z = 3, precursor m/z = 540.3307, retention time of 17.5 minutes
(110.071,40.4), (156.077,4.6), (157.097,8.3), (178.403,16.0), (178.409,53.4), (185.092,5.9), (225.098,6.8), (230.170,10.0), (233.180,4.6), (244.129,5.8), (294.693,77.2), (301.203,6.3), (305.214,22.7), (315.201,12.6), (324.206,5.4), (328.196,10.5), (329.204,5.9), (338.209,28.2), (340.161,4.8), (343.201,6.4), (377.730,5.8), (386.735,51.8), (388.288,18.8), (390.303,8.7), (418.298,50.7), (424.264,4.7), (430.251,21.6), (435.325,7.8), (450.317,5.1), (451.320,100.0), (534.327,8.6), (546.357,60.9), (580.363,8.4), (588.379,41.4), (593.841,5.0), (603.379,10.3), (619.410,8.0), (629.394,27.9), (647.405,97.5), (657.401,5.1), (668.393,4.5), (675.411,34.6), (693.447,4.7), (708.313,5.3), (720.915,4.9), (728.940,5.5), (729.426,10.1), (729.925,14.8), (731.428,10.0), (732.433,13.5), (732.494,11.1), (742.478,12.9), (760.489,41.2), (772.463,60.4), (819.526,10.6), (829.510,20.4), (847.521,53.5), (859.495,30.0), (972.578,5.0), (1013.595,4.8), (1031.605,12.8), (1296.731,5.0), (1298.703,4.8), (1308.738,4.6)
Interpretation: (tmtpro)-LQTLSPSHK(tmtpro), near certain
Molecular formula: C60[13C]14H125N15[15N]4O20; Intensity explained: 77%; Protein's organism: Homo sapiens; Neutral mass: 1617.970 Da; Order not shown by the fragments: none
Peak identities: 451.320 is y1, 647.405 is b3, 294.693 is y2^2, 546.357 is b2, 772.463 is y4, 847.521 is b5, 386.735 is y4^2, 418.298 is b1, 588.379 is y2, 760.489 is b4, 110.071 is imm H, 675.411 is y3, 859.495 is y5, 338.209 is y3^2, 629.394 is b3-18, 305.214 is cleaved tag, 430.251 is y5^2, 829.510 is b5-18, 742.478 is b4-18, 1031.605 is b7, 732.494 is a4, 819.526 is a5, 390.303 is a1, 534.327 is p-18^3, 157.097 is int SP-28, 619.410 is a3, 225.098 is int SH, 185.092 is int SP, 329.204 is y3-18^2, 377.730 is y4-18^2, 657.401 is y3-18, 972.578 is y6, 1013.595 is b7-18

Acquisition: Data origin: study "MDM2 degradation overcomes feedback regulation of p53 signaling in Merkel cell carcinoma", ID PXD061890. The material is from Homo sapiens. Digest: trypsin. Instrument: Orbitrap Fusion Lumos (fragmentation by HCD).